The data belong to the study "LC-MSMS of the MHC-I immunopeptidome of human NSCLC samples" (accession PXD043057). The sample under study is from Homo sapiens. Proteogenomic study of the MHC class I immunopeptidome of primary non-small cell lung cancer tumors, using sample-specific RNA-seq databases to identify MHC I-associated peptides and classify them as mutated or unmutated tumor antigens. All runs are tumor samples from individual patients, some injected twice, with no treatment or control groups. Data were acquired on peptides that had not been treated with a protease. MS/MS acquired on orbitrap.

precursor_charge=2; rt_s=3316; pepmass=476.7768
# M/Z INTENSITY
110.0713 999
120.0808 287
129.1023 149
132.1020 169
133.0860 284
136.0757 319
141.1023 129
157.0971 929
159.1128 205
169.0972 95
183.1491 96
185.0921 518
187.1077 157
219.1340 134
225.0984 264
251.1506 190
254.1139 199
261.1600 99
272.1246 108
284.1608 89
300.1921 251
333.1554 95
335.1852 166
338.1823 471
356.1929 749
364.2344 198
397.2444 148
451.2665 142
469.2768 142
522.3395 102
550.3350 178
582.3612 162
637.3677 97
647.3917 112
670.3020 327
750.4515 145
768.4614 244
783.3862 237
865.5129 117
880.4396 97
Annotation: 132.1020 y1, 219.1340 y2, 356.1929 y3, 469.2768 y4, 582.3612 y5, 768.4614 y7, 865.5129 y8, 185.0921 b2, 272.1246 b3, 338.1823 y3-H2O, 451.2665 y4-H2O, 750.4515 y7-H2O, 254.1139 b3-H2O, 157.0971 a2, 159.1128 SV-CO internal, 169.0972 SV-H2O internal, 187.1077 SV internal, 225.0984 HS internal, 251.1506 IH internal, 284.1608 PSV internal, 300.1921 SVL internal, 364.2344 LIH internal, 397.2444 PSVL internal, 647.3917 PSVLIH internal, 110.0713 immonium H
Likeliest peptide: SPSVLIHSL 99%
Formula: C43H73N11O13
Monoisotopic mass: 951.5389 Da
Precursor mass error: +0.1 ppm
Matched intensity: 72%
Cleavages seen: 8 of 8
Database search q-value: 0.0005
Taxon: Homo sapiens
Precursor neutral mass: 951.539 Da